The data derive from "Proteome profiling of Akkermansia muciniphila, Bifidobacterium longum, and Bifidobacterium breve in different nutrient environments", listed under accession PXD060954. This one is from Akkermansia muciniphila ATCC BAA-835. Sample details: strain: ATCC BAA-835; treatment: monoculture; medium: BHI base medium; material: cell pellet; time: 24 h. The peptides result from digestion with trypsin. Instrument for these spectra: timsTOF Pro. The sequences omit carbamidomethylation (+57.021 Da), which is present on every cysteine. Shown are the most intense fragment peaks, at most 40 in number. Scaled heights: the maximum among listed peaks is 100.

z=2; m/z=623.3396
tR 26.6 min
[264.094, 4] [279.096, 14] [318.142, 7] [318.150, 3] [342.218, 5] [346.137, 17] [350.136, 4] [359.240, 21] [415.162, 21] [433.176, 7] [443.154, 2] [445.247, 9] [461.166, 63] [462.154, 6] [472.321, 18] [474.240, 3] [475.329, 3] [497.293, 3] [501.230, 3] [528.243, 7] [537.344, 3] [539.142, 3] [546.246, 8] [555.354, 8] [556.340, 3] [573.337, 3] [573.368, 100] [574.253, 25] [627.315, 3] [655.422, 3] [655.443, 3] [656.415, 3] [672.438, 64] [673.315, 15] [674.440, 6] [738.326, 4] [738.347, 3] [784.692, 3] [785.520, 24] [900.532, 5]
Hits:
1. (pyro)-QAYDLVTLALR, 90%
Formula: C57H92N14O17
Explained intensity: 75%
Bonds covered: 6 of 10
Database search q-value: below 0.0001
Taxon: Akkermansia muciniphila
Explained peaks: 279.096: int(YD); 318.142: a3; 346.137: b3; 359.240: y3; 443.154: b4-H2O; 461.166: b4; 472.321: y4; 555.354: y5-H2O; 556.340: y5-NH3; 573.368: y5; 574.253: b5; 672.438: y6; 673.315: b6; 785.520: y7